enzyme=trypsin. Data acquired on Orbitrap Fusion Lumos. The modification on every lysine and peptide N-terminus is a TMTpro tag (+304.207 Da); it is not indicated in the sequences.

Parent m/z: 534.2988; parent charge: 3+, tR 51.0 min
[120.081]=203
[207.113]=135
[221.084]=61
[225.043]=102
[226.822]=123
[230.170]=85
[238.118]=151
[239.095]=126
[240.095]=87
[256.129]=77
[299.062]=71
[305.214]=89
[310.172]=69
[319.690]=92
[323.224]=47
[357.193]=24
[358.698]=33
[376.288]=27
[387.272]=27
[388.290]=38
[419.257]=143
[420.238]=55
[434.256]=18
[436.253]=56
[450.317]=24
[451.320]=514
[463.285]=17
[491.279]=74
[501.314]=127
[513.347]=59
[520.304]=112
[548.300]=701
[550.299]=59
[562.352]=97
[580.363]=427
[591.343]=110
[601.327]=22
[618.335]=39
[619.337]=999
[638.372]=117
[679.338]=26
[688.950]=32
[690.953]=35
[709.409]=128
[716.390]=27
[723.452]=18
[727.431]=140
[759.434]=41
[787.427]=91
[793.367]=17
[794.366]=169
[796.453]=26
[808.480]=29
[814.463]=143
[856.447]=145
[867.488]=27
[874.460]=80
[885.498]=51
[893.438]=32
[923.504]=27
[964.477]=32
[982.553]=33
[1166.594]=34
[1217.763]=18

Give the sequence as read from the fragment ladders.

Precursor m/z 534.2988 at 3+ works out to 1599.875 Da neutral mass.

For the y series, read from the C-terminus and start from water plus a proton (19.018):
y1 451.320: +432.302 = K(+304.21)
y2 580.363: +129.043 = E
y3 727.431: +147.068 = F
y4 814.463: +87.032 = S
y5 885.498: +71.035 = A
y6 982.553: +97.055 = P
From: last y ion; to: whole peptide (MH+); difference: 618.33 = a gap, perhaps Q + W, after taking off the terminal +304.21

b ladder as read from the N-terminus, with a proton (1.007) as the base:
b1 419.257: +418.250 = N with the terminal +304.21
b2 548.300: +129.043 = E
b3 619.337: +71.037 = A
b4 716.390: +97.053 = P
b5 787.427: +71.037 = A
b6 874.460: +87.033 = S
From the end of the b ladder to the whole peptide (MH+, less water): 708.41 = unidentified residues

It matches NEAPASFEK, which is 1599.875 Da by calculation.

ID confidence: 99%
Ion assignments: 120.08 -> F immonium, 238.12 -> internal PAS-H2O, 256.13 -> internal PAS, 305.21 -> tag ion, 419.26 -> b1, 451.32 -> y1, 520.30 -> a2, 548.30 -> b2, 562.35 -> y2-H2O, 580.36 -> y2, 591.34 -> a3, 601.33 -> b3-H2O, 619.34 -> b3, 716.39 -> b4, 727.43 -> y3, 759.43 -> a5, 787.43 -> b5, 796.45 -> y4-H2O, 814.46 -> y4, 856.45 -> b6-H2O, 867.49 -> y5-H2O, 874.46 -> b6, 885.50 -> y5, 982.55 -> y6
Looks chimeric with: MNEDVAHNVLR (3+), giving 387.27 -> y3, 501.31 -> y4, 550.30 -> b2, 638.37 -> y5, 679.34 -> b3, 709.41 -> y6, 794.37 -> b4, 808.48 -> y7, 893.44 -> b5, 923.50 -> y8, 964.48 -> b6, 1166.59 -> y10